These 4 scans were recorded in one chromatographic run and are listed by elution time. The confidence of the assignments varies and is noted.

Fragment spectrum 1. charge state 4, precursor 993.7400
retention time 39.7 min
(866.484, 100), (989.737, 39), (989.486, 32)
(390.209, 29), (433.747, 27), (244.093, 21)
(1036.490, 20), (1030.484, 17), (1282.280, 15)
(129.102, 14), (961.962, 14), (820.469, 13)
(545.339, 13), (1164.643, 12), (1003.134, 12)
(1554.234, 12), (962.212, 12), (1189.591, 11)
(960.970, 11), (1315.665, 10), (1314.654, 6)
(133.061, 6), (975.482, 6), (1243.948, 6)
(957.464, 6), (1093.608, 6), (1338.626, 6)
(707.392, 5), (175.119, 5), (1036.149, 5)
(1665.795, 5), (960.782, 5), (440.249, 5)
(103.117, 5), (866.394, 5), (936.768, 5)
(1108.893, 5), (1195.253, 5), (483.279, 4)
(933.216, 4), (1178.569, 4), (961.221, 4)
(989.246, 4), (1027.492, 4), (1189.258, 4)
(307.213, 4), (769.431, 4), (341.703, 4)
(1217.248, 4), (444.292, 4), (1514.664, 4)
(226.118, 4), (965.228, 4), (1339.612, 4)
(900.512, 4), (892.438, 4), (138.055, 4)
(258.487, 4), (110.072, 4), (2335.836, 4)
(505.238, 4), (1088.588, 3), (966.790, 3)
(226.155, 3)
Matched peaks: y1+ +R (175.119), y4+ +VVA (444.292), y5+ +T (545.339), y6++ +H (341.703), y7+ +S (769.431), y8+ +P (866.484), y8++ (433.747), y9++ +V (483.279), y10+ +Q (1093.608), y11+ +A (1164.643), y31+++ (1189.258), b2+ +DQ (244.093), b23+++ (936.768), b25+++ +AQ (1003.134), b26+++ +V (1036.149), precursor-NH3++++ (989.486), Imm-H (110.072), precursor-NH3++++ iso1 (989.737), y31+++ iso1 (1189.591)
Best candidate: DQYELLCLDNTRKP[+15.9949]VDEYKDCHLAQVPSHTVVAR [speculative, 20%]; alternatively DQYELLCLDNTRKPVDEYKDCH[+15.9949]LAQVPSHTVVAR [speculative, 10%]; alternatively another sequence or form [fair, 70%]
Neutral mass: 3970.931 Da

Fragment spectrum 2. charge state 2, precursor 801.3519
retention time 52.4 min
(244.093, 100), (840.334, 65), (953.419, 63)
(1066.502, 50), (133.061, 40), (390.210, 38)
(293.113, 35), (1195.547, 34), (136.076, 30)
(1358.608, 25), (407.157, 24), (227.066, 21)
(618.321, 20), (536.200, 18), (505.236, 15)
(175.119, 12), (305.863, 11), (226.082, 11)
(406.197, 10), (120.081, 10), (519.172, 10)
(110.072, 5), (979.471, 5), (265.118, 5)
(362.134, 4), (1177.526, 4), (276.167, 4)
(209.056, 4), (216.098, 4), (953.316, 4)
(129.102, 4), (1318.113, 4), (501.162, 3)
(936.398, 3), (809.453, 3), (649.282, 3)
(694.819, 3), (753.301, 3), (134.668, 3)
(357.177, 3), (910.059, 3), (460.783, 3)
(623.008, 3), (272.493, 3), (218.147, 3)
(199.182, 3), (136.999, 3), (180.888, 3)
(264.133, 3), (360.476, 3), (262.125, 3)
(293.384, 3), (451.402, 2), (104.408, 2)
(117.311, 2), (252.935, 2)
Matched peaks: y1+ +R (175.119), y2+ +T (276.167), y3+ +N (390.210), y4+ +D (505.236), y5+ +L (618.321), y6+ +C[+119.0041] (840.334), y7+ +L (953.419), y8+ +L (1066.502), y9+ +E (1195.547), y10+ +Y (1358.608), b2+ +DQ (244.093), b3+ +Y (407.157), b4+ +E (536.200), b5+ +L (649.282), y7-NH3+ (936.398), y9-H2O+ (1177.526), b2-H2O+ (226.082), b2-NH3+ (227.066), b4-NH3+ (519.172), a2+ (216.098), int(YE-CO) (265.118), int(YE) (293.113), int(YEL) (406.197), Imm-Y (136.076)
Best candidate: DQYELLC[+119.0041]LDNTR [tentative, 40%]; alternatively another sequence or form [tentative, 60%]
Neutral mass: 1600.689 Da

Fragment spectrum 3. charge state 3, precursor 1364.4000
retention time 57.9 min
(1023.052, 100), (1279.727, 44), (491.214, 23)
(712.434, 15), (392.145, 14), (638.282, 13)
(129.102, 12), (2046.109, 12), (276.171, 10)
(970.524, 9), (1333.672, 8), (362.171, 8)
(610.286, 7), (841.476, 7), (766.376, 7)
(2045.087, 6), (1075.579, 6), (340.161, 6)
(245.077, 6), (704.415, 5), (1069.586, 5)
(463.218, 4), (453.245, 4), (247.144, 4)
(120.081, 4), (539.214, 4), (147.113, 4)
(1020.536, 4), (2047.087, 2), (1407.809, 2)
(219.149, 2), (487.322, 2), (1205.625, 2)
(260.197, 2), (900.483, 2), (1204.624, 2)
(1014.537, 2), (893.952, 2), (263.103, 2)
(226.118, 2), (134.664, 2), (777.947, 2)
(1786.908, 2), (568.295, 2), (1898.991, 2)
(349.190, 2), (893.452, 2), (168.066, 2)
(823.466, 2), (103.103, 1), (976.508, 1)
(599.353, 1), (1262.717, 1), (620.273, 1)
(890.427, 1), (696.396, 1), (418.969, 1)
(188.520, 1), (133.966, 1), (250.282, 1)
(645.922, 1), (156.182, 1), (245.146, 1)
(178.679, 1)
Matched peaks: -
Best candidate: no peptide assigned
Neutral mass: 4090.178 Da

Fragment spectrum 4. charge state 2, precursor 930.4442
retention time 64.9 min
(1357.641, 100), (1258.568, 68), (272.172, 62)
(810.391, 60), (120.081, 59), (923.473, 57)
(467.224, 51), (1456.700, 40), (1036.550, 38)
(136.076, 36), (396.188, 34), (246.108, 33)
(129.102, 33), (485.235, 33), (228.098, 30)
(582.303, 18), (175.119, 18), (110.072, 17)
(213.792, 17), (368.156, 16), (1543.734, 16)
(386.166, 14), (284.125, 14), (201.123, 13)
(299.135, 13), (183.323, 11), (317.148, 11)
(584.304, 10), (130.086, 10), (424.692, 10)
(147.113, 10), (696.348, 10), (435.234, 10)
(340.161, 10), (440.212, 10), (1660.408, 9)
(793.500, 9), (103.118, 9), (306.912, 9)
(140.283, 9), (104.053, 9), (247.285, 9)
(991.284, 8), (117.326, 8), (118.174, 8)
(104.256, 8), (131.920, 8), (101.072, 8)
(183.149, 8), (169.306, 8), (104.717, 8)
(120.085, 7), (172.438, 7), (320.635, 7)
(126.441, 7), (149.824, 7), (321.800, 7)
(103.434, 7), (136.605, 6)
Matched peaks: y1+ +R (175.119), y2+ +P (272.172), y3+ +Y (435.234), y4+ +F (582.303), y5+ +N (696.348), y6+ +N (810.391), y7+ +L (923.473), y8+ +L (1036.550), y9+ +C[+119.0041] (1258.568), y10+ +V (1357.641), y11+ +V (1456.700), y12+ +S (1543.734), b3+ +SGT (246.108), b4+ +A (317.148), b3-H2O+ (228.098), b4-H2O+ (299.135), b5-H2O+ (386.166), b6-H2O+ (485.235), b7-H2O+ (584.304), Imm-F (120.081), Imm-Y (136.076)
Best candidate: SGTASVVC[+119.0041]LLNNFYPR [tentative, 40%]; alternatively another sequence or form [tentative, 60%]
Neutral mass: 1858.874 Da

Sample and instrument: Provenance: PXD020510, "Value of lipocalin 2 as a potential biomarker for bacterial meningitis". The biological material was derived from Homo sapiens. Sample conditions: material: cerebrospinal fluid. The protease here was trypsin. Mass spectrometer: Q Exactive HF.